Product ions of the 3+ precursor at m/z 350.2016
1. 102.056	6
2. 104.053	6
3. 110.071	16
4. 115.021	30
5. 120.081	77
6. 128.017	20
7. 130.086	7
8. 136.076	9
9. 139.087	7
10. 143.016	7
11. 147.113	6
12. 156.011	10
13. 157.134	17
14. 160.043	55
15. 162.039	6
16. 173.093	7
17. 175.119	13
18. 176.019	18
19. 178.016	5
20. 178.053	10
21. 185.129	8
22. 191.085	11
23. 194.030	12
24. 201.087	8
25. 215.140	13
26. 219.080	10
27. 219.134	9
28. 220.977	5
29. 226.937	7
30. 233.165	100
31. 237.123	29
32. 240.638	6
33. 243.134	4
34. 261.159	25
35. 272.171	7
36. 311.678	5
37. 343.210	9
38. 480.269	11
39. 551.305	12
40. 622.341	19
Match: LEALAAHAPR (near certain)
PTMs: none
Chemical formula: C46H77N15O13
Bonds covered: 7 of 9
Precursor neutral mass: 1047.583 Da
Stretches of unproven order: L1-E2, A3-L4
Explained peaks: 175.119 -> y1, 272.171 -> y2, 343.210 -> y3, 480.269 -> y4, 240.638 -> y4 2+, 551.305 -> y5, 622.341 -> y6, 311.678 -> y6 2+, 243.134 -> b2, 215.140 -> a2, 102.056 -> imm(E), 110.071 -> imm(H)

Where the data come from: The peptides result from digestion with trypsin. Tandem mass spectra were obtained on Orbitrap Fusion. Where isotope peaks gave a fragment's charge, it was converted to its singly charged m/z.